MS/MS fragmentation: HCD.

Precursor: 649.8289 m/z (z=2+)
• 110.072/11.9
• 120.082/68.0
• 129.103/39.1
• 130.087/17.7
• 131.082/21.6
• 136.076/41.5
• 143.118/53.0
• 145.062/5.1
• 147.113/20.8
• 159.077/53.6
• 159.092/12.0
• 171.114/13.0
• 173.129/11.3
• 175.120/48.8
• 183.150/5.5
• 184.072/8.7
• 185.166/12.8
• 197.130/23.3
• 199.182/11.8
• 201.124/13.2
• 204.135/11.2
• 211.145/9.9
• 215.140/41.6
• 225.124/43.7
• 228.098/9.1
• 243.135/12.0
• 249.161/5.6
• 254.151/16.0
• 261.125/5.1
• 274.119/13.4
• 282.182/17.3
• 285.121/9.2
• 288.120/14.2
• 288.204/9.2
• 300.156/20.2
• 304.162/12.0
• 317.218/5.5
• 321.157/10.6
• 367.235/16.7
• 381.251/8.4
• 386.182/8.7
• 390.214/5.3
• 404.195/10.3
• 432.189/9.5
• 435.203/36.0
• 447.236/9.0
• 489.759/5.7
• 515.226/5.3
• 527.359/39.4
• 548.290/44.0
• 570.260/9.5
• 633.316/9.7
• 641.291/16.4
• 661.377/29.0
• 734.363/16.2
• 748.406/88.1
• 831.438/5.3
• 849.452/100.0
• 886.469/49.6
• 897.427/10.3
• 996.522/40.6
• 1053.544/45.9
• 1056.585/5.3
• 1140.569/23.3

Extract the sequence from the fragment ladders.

Precursor m/z = 649.8289, charge = 2+, neutral mass = 1297.643 Da.

y ladder (C-terminus first), start = water + proton (19.018):
y1 175.120: +156.102 = R
y2 304.162: +129.042 = E
y3 435.203: +131.041 = M
y4 548.290: +113.087 = L/I
y5 661.377: +113.087 = L/I
y6 748.406: +87.029 = S
y7 849.452: +101.046 = T
y8 996.522: +147.070 = F
y9 1053.544: +57.022 = G
y10 1140.569: +87.025 = S
Remainder from the last y ion to MH+: 158.08 = a gap, perhaps A + S, or G + T

So far the sequence reads <158.08>SGFTSLLMER, with masses in place of the unread parts. L = Leu or Ile.

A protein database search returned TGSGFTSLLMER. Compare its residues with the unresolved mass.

158.08 = TG (calculated 158.069)
Peptide mass: 1297.634 Da (calculated).

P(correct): 99%
Peaks accounted for: imm(F) at 120.08 | a2 at 131.08 | int. GS at 145.06 | b2 at 159.08 | int. SL-28 at 173.13 | y1 at 175.12 | int. SL at 201.12 | b3-18 at 228.10 | b4-18 at 285.12 | y2 at 304.16 | b5-18 at 432.19 | y3 at 435.20 | y8-18^2 at 489.76 | y4 at 548.29 | y5 at 661.38 | y6 at 748.41 | y7-18 at 831.44 | y7 at 849.45 | y8 at 996.52 | y9 at 1053.54 | y10 at 1140.57